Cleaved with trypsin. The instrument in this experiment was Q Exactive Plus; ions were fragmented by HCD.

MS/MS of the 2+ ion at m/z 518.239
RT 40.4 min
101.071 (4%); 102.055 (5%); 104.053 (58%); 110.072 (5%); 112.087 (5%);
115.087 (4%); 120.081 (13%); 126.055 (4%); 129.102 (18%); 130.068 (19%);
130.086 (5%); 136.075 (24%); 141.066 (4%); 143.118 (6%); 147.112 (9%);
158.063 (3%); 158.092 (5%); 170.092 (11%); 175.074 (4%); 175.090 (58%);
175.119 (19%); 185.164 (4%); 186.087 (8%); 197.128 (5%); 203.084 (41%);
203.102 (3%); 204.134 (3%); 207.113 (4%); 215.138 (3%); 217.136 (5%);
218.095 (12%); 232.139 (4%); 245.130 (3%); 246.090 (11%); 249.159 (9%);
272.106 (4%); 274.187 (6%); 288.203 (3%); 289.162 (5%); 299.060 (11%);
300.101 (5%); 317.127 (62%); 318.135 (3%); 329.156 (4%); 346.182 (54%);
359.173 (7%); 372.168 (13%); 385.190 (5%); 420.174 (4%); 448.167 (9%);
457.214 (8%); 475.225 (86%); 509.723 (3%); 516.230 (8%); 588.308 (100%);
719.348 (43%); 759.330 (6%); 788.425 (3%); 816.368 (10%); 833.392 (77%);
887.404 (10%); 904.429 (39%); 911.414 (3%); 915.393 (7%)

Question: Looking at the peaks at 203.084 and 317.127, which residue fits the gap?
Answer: The two peaks differ by 114.043; this matches asparagine (N), residue mass 114.043.

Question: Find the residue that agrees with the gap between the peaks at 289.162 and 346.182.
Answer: It works out to 57.020, which fits glycine (G) (residue mass 57.021).

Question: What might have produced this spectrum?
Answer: {"MANMLEGGGR": "99%"}

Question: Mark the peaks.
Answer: 175.12 = y1; 232.14 = y2; 289.16 = y3; 346.18 = y4; 475.23 = y5; 588.31 = y6; 719.35 = y7; 833.39 = y8; 904.43 = y9; 203.08 = b2; 317.13 = b3; 448.17 = b4; 158.09 = y1-NH3; 329.16 = y4-NH3; 457.21 = y5-H2O; 816.37 = y8-NH3; 887.40 = y9-NH3; 300.10 = b3-NH3; 175.09 = a2; 420.17 = a4; 509.72 = parent-NH3++; 186.09 = internal-AN; 217.14 = internal-ML-CO; 218.10 = internal-NM-CO; 245.13 = internal-ML; 246.09 = internal-NM; 359.17 = internal-NML; 102.06 = immonium E; 104.05 = immonium M; 112.09 = immonium R-NH3

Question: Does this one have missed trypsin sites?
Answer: There are none.

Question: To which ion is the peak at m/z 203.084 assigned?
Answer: The peak at m/z 203.084 belongs to b2, i.e. the first 2 residues (MA), charge 1+.